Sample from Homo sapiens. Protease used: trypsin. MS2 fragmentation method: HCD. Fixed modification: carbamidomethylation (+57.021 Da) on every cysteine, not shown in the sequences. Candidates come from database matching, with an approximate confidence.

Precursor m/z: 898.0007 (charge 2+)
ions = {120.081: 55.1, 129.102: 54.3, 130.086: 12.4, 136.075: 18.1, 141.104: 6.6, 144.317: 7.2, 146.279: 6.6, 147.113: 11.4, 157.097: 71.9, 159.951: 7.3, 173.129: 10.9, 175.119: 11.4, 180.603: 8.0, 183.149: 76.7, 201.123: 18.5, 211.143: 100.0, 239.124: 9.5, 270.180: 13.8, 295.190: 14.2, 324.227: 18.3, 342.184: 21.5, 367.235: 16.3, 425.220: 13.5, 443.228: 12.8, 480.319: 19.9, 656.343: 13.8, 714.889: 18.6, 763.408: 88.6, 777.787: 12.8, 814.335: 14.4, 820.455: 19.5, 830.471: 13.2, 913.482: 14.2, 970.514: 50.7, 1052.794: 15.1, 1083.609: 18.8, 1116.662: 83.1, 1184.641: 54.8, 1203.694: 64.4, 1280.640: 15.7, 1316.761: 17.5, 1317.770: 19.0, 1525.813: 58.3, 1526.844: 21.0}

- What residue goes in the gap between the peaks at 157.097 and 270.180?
  Delta = 113.083; match: leucine or isoleucine (L/I) (residue mass 113.084).

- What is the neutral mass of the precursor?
  That works out to 1793.987 Da: (m/z − 1.00728) × 2.

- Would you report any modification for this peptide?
  Affirmative: carbamylation on the N-terminus.

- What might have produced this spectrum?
  [+43.0058]-ILPLMTIGMHLSQAVK, 0.99

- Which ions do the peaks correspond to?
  {"129.102": "a_1", "130.086": "y_1-NH3", "147.113": "y_1", "157.097": "b_1", "173.129": "int LS-CO", "183.149": "int LP-CO", "201.123": "int LS", "211.143": "int LP", "270.180": "b_2", "324.227": "int LPL", "342.184": "int PLM", "367.235": "b_3", "443.228": "int PLMT", "480.319": "b_4", "714.889": "y_13++", "763.408": "y_14++", "913.482": "y_8", "970.514": "y_9", "1083.609": "y_10", "1184.641": "y_11", "1525.813": "y_14"}

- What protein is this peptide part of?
  Bifunctional 3'-5' exonuclease/ATP-dependent helicase WRN (WRN, Q14191), residues 1281 to 1296.

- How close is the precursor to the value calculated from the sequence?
  The computed m/z is 898.0021; the error is therefore -1.5 ppm.

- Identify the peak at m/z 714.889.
  Identity of m/z 714.889: y_13++ - the last 13 residues (LMTIGMHLSQAVK), charge 2+.